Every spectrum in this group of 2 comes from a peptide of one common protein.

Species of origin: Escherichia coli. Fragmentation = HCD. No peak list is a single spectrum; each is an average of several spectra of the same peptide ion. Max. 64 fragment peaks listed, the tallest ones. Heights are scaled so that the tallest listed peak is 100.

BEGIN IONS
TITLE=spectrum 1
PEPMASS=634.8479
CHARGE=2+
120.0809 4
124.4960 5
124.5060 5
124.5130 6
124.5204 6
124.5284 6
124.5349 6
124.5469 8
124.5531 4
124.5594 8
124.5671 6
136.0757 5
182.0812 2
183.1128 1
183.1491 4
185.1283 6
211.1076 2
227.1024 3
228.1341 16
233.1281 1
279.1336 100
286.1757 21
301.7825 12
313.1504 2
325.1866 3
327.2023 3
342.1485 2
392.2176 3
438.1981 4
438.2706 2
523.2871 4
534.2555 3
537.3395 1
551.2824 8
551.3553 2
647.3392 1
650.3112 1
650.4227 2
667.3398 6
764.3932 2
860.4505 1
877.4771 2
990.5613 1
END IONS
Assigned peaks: 182.0812 -> y1, 279.1336 -> y2, 392.2176 -> y3, 228.1341 -> b2, 327.2023 -> b3, 667.3398 -> b6, 764.3932 -> b7, 877.4771 -> b8, 990.5613 -> b9, 211.1076 -> b2-NH3, 650.3112 -> b6-NH3, 860.4505 -> b8-NH3, 227.1024 -> int PE, 325.1866 -> int NPI, 438.1981 -> int PENP, 438.2706 -> int NPII, 551.2824 -> int PENPI, 136.0757 -> Imm-Y
First choice: LNVPENPIIPY
Probability: 0.99

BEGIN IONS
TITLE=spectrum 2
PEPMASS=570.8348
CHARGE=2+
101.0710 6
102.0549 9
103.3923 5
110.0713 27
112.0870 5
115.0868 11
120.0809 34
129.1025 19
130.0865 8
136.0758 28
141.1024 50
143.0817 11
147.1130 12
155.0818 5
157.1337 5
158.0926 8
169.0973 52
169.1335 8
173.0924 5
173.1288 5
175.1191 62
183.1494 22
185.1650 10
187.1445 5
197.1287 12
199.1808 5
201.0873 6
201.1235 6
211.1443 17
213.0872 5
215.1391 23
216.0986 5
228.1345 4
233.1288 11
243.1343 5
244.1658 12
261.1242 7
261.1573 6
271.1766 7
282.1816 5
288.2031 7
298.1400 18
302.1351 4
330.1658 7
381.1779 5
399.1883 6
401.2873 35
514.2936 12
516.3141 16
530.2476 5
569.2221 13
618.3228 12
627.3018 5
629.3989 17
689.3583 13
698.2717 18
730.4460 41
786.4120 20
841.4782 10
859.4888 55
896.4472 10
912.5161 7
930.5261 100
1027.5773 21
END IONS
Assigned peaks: 175.1191 -> y1, 288.2031 -> y2, 401.2873 -> y3, 516.3141 -> y4, 629.3989 -> y5, 730.4460 -> y6, 859.4888 -> y7, 930.5261 -> y8, 1027.5773 -> y9, 514.2936 -> y9^2, 211.1443 -> b2, 282.1816 -> b3, 158.0926 -> y1-NH3, 271.1766 -> y2-NH3, 841.4782 -> y7-H2O, 912.5161 -> y8-H2O, 183.1494 -> a2, 141.1024 -> int PA-CO, 169.0973 -> int PA, 173.0924 -> int AE-CO, 187.1445 -> int TL-CO, 197.1287 -> int TL-H2O, 201.0873 -> int AE, 215.1391 -> int TL, 298.1400 -> int PAE, 302.1351 -> int AET, 330.1658 -> int TLD, 399.1883 -> int PAET, 627.3018 -> int PAETLD, 102.0549 -> Imm-E, 112.0870 -> Imm-R-NH3
First choice: LPAETLDLIR
Probability: 0.99

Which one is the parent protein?
Isocitrate dehydrogenase [NADP] (icd, P08200).

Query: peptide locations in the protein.
LNVPENPIIPY (21-31), LPAETLDLIR (84-93).

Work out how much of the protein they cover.
5%, that is 21 of 416 residues.